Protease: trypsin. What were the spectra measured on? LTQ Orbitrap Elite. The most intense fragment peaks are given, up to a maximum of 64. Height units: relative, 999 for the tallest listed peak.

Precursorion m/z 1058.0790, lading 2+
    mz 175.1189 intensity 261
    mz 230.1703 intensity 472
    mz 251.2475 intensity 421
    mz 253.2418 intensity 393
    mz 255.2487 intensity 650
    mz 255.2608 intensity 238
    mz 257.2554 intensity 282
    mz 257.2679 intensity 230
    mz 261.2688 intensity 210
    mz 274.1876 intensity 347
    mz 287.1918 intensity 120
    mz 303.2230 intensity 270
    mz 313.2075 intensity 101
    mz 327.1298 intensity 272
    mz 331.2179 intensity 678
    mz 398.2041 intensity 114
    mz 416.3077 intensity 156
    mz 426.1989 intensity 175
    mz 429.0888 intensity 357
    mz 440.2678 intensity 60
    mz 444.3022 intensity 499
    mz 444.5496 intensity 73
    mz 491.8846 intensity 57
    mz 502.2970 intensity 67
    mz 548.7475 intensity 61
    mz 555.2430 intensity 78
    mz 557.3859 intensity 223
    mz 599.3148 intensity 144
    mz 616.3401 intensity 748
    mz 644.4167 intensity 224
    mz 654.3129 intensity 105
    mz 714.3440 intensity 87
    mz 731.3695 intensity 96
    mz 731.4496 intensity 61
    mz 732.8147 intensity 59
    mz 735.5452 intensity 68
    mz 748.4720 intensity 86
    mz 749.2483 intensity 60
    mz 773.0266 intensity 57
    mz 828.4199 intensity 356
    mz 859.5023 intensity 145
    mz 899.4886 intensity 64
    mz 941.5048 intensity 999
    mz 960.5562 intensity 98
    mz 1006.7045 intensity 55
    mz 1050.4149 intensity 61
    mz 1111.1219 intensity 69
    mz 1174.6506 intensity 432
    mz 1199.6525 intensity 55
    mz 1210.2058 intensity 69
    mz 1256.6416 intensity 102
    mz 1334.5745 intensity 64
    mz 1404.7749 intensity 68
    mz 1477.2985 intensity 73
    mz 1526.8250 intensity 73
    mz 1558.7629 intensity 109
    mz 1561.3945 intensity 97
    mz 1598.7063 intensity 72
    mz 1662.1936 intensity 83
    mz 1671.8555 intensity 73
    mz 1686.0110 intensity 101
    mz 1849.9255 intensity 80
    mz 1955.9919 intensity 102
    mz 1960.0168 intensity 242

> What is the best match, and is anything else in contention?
{"(tmt)-TILSSQTVDLPDNVEVR": "secure"}

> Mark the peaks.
{"y1": 175.1189, "y2": 274.1876, "y4": 502.2970, "y5": 616.3401, "y6": 731.3695, "y7": 828.4199, "y8": 941.5048, "y11": 1256.6416, "y14": 1558.7629, "y15": 1671.8555, "b1": 331.2179, "b2": 444.3022, "b3": 557.3859, "b4": 644.4167, "b5": 731.4496, "b6": 859.5023, "b7": 960.5562, "b9": 1174.6506, "y5-NH3": 599.3148, "y6-NH3": 714.3440, "a1": 303.2230, "a2": 416.3077, "int PDN": 327.1298, "int PDNV": 426.1989, "int PDNVE": 555.2430, "int PDNVEV": 654.3129, "whole tag": 230.1703}

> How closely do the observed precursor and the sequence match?
Error +0.6 ppm vs. calculated m/z 1058.0784.

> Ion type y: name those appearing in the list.
y1, y2, y4, y5, y6, y7, y8, y11, y14 and y15.

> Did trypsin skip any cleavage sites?
No site was missed.